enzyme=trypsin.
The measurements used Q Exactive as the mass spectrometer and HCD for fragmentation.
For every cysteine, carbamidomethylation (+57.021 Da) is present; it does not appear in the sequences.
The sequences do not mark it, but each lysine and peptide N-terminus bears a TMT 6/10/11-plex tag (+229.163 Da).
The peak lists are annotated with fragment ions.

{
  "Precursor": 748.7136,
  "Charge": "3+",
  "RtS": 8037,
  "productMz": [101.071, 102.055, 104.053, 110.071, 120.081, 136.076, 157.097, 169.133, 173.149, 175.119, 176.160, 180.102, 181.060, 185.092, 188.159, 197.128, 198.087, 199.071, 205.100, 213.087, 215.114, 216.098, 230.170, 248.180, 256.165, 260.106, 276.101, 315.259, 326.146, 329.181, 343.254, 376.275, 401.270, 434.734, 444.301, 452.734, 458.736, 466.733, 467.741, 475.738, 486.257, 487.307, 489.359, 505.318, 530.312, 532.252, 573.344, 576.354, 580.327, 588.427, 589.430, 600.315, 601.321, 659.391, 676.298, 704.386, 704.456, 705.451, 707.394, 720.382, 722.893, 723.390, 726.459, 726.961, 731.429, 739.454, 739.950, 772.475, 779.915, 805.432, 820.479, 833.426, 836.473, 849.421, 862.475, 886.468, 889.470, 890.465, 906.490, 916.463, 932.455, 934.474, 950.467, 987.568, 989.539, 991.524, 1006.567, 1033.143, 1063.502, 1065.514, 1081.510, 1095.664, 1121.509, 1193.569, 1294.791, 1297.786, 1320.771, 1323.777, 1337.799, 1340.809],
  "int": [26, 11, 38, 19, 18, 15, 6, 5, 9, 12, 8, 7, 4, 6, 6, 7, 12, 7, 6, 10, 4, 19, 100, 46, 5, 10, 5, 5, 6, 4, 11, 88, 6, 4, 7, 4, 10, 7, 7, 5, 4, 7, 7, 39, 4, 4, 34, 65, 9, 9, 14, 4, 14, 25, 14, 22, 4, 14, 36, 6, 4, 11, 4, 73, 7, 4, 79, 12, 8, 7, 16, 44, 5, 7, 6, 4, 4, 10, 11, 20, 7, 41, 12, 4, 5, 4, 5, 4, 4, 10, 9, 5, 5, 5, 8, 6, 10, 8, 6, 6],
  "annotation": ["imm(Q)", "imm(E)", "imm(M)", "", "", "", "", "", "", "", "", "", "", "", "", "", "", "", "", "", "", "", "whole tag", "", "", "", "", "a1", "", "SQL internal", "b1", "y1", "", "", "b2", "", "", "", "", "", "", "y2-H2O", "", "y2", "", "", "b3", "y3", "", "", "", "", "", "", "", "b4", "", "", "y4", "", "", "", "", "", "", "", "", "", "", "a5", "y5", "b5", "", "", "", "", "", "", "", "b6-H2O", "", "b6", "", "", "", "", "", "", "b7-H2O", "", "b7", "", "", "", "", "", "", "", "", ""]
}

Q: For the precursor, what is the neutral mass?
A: By the relation M = (m/z − 1.00728) × 3, M is 2243.119 Da.

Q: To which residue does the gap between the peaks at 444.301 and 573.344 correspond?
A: The distance between the peaks is 129.043, which fits the residue mass of glutamate (E), 129.043.

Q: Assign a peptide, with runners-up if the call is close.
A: LTEMETM[Oxidation]QSQLMAEK, 95%

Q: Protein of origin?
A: Myosin-9 (Myh9, Q8VDD5), residues 868 to 882.

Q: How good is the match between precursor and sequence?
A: By calculation the m/z is 748.7157, which means an error of -2.8 ppm.

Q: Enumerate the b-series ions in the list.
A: b1, b2, b3, b4, b5, b6 and b7.